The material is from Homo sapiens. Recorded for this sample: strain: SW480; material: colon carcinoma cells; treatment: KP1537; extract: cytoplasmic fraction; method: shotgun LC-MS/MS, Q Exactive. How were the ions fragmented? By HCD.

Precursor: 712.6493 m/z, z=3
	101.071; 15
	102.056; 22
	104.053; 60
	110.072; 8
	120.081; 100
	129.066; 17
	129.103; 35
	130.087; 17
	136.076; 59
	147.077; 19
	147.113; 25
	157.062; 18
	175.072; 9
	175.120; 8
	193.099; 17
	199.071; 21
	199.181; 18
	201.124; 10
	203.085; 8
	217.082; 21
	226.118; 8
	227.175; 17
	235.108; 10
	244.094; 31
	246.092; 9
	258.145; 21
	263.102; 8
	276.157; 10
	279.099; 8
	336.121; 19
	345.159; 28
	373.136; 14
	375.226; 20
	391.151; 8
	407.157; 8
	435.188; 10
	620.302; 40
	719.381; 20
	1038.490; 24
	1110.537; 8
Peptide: SSSEVGYDAMAGDFVNMVEK (0.90)
PTMs: none | Chemical formula: C90H138N22O34S2 | Cleavages seen: 8 of 19 | Protein: 60 kDa heat shock protein, mitochondrial (HSPD1, P10809) | Stretches of unproven order: S3-E4, V5-A11, G12-F14, N16-M17
Fragment assignments: 101.071 [AG-CO internal]; 102.056 [imm E]; 104.053 [imm M]; 120.081 [imm F]; 129.066 [AG internal]; 129.103 [y1-H2O]; 130.087 [y1-NH3]; 136.076 [imm Y]; 147.077 [a2]; 147.113 [y1]; 157.062 [b2-H2O]; 175.072 [b2]; 199.071 [SE-H2O internal]; 203.085 [AM internal]; 217.082 [SE internal]; 235.108 [DF-CO internal]; 244.094 [b3-H2O]; 246.092 [NM internal]; 258.145 [y2-H2O]; 263.102 [DF internal]; 276.157 [y2]; 279.099 [YD internal]; 336.121 [GYD internal]; 345.159 [VNM internal]; 373.136 [b4-H2O]; 375.226 [y3]; 391.151 [b4]; 407.157 [GYDA internal]; 435.188 [VGYD internal]; 620.302 [y5]; 719.381 [y6]; 1038.490 [y9]